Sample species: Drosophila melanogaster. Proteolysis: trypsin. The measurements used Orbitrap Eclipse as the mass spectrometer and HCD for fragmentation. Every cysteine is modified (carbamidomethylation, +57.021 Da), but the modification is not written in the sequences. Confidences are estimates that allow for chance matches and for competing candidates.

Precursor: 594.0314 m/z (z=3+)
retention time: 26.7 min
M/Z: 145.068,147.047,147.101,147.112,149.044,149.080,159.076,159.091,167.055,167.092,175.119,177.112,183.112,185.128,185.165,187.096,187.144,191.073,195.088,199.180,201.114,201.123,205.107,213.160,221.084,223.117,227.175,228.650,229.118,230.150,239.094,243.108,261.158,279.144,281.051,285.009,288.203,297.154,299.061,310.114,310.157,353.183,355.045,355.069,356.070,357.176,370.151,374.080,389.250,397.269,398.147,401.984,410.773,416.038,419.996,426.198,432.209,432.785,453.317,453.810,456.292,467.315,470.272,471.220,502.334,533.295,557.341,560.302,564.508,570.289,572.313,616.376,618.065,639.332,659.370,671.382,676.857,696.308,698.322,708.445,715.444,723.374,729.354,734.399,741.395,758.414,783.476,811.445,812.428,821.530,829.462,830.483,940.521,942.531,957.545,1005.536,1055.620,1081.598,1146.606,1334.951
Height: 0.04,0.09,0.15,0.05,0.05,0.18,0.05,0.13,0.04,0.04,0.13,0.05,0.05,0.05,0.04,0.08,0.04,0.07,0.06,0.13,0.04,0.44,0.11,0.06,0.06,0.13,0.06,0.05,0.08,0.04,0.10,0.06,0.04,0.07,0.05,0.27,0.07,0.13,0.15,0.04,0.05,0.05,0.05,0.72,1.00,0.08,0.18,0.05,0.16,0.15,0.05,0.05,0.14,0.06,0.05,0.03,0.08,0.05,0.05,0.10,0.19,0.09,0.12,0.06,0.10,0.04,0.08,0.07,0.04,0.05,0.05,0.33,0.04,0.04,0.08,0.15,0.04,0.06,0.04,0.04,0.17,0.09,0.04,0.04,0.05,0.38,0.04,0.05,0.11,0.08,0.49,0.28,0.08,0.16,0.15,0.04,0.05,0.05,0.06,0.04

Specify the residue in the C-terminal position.
The residue is arginine (R).

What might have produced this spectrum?
1. QGKAKLVLIASNTPALR [firm]

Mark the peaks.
{"149.080": "b3-NH3²⁺", "175.119": "y1", "228.650": "y4²⁺", "288.203": "y2", "297.154": "b3-NH3", "410.773": "b8-H2O²⁺", "456.292": "y4", "467.315": "b9-H2O²⁺", "557.341": "y5", "671.382": "y6", "708.445": "b7-NH3", "741.395": "y7-NH3", "758.414": "y7", "811.445": "y8-H2O", "812.428": "y8-NH3", "821.530": "b8-NH3", "942.531": "y9", "1055.620": "y10"}

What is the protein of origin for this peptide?
Large ribosomal subunit protein eL30 (B5RIJ9), residues 59 to 75; it is shared, with other genes numbering 1.

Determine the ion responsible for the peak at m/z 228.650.
m/z 228.650 is labelled y4²⁺, which refers to the last 4 residues (PALR), charge 2+.